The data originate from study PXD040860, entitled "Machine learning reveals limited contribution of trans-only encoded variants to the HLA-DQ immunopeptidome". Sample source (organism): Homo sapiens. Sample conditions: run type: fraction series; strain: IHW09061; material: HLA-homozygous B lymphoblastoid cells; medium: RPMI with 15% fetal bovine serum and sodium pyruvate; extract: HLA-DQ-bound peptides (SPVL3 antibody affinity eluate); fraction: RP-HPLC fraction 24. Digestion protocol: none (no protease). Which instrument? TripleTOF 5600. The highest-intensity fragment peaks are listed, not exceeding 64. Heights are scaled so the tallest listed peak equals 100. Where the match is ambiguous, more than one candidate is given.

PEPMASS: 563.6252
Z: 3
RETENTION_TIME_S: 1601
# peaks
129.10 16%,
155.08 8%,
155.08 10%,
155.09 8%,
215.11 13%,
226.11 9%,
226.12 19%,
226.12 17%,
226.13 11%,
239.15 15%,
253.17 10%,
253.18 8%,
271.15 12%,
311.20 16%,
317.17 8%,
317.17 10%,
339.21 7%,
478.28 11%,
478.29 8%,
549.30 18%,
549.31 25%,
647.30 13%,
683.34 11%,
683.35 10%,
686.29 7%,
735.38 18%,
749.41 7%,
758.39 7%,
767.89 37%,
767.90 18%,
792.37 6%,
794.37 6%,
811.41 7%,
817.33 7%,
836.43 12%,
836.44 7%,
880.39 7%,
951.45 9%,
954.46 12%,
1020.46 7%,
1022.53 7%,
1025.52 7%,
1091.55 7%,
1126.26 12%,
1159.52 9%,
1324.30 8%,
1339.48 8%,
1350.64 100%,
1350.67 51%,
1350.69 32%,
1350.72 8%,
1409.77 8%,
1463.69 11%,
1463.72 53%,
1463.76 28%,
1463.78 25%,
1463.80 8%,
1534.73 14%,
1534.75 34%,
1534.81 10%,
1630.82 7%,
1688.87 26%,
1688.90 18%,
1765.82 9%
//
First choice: GPALGWRDTWAFVGR (99%)
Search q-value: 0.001; Protein: Protein O-linked-mannose beta-1,2-N-acetylglucosaminyltransferase 1 (POMGNT1, Q8WZA1); Residues: 201-215; Measured neutral mass: 1687.854 Da
Ions assigned: 155.08 (b2); 215.11 (y2-NH3); 226.12 (b3); 339.21 (b4); 478.28 (y4); 549.31 (y5); 767.90 (y13 2+); 836.44 (y7); 1350.67 (y11); 1463.76 (y12); 1688.87 (parent)